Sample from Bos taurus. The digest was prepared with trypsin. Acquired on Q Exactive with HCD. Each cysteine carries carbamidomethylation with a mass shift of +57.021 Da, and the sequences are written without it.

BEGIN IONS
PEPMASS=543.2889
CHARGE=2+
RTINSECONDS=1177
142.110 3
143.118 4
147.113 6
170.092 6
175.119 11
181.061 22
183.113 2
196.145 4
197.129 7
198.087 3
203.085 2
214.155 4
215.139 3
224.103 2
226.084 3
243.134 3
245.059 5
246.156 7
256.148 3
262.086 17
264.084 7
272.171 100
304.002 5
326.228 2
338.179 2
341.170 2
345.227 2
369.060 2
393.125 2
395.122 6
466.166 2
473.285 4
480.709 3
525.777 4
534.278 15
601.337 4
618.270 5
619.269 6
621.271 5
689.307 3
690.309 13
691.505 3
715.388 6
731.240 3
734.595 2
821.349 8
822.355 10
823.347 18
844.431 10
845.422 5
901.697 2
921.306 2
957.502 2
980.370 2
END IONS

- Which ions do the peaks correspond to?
  y1 (175.119); y2 (246.156); y3 (345.227); y4 (473.285); y5 (601.337); y6 (715.388); y7 (844.431); y8 (957.502); a2 (214.155); precursor-H2O(2+) (534.278)

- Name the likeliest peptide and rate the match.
  QLENQQVAR
Confidence: very strong, 99%

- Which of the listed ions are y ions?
  y1, y2, y3, y4, y5, y6, y7 and y8.

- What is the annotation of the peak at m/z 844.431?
  The ion y7 gives the peak at m/z 844.431; it corresponds to the last 7 residues (ENQQVAR), charge 1+.

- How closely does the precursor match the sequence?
  m/z calculated: 543.2885. Resulting error: +0.7 ppm.

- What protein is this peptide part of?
  GPI alpha-1,2-mannosyltransferase 3 (PIGB, Q1LZA0), residues 154 to 162.